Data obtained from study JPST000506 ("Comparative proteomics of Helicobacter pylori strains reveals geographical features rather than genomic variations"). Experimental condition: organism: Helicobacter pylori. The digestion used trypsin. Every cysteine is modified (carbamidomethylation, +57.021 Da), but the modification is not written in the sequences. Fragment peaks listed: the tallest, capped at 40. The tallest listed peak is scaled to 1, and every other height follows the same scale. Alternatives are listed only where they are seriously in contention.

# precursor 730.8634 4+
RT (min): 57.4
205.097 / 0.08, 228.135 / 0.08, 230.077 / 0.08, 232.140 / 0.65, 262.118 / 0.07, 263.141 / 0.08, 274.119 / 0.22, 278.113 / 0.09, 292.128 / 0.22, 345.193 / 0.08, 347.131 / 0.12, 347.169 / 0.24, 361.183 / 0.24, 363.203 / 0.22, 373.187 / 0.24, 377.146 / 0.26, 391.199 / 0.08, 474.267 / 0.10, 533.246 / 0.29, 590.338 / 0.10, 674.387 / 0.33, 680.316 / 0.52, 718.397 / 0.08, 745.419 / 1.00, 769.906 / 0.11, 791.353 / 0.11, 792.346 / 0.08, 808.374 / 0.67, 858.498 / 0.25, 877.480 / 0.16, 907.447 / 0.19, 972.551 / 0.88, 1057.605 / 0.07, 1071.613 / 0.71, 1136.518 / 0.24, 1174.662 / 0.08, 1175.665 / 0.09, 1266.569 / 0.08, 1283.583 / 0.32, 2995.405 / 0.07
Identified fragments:
y6 808.37
y2 232.14
y5 680.32
y10 1283.58
y4 533.25
int FND 377.15
y9 1136.52
y3 347.17
y7 907.45
b8 877.48
y6-NH3 791.35
b14²⁺ 769.91
b5 590.34
b11 13C 1175.67
b11 1174.66
y10-NH3 1266.57
Peptide matches: {"KNPHLLSSPTVYNSVFNDVQFWDGR": "99%"}
Modified residues: none | Elemental formula: C133H194N36O39 | Calculated monoisotopic mass: 2919.4304 Da | Error: -2.0 ppm | Intensity explained: 43% | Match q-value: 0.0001 | Neutral mass: 2919.424 Da